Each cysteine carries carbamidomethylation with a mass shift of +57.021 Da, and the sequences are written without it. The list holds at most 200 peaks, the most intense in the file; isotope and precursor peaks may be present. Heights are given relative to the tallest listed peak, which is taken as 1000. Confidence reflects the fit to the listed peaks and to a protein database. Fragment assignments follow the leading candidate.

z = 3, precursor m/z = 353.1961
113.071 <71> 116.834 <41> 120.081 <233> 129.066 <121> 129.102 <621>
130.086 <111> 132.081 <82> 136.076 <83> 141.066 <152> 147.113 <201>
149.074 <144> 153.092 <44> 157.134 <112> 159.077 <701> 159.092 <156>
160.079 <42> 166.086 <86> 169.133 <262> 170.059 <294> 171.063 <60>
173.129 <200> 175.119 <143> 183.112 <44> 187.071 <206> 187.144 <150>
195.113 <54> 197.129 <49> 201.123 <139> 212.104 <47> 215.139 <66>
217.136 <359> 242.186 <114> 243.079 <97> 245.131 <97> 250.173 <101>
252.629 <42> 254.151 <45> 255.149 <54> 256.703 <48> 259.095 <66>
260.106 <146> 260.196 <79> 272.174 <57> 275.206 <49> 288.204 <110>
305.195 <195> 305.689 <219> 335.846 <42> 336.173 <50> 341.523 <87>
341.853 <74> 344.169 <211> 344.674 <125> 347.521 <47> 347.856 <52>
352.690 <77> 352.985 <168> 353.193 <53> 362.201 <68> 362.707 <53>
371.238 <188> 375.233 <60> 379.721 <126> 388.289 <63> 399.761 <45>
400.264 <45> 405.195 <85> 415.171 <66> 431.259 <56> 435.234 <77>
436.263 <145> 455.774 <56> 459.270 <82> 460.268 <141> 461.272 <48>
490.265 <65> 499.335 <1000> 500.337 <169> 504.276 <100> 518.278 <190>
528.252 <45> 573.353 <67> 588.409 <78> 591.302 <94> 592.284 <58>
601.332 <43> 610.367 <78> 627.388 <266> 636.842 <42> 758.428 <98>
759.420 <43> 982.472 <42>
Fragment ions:
- y1, 147.113
- y4, 499.335
- y4++, 250.173
- y5, 627.388
- y6, 758.428
- y6++, 379.721
- y7++, 436.263
- b2, 187.071
- y1-H2O, 129.102
- y1-NH3, 130.086
- y5-NH3, 610.367
- y5-NH3++, 305.689
- a2, 159.077
- p-NH3+++, 347.521
- a2 M+1, 160.079
- p-NH3+++ M+1, 347.856
- y4 M+1, 500.337
Matches:
- DALMQPVRK [0.99]
Precursor mass error: -8.0 ppm
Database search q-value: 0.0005
Order not fixed by the main ion series: D1-A2, P6-R8

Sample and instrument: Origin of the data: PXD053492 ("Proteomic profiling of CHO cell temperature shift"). The material is from Cricetulus griseus. Conditions of this sample: strain: CHO-K1 (monoclonal antibody producing); material: cells; medium: SFM-II; treatment: 37 °C (no shift). The protein sample was treated with trypsin for digestion. The fragmentation method was HCD, and the measurements were made on Orbitrap Eclipse.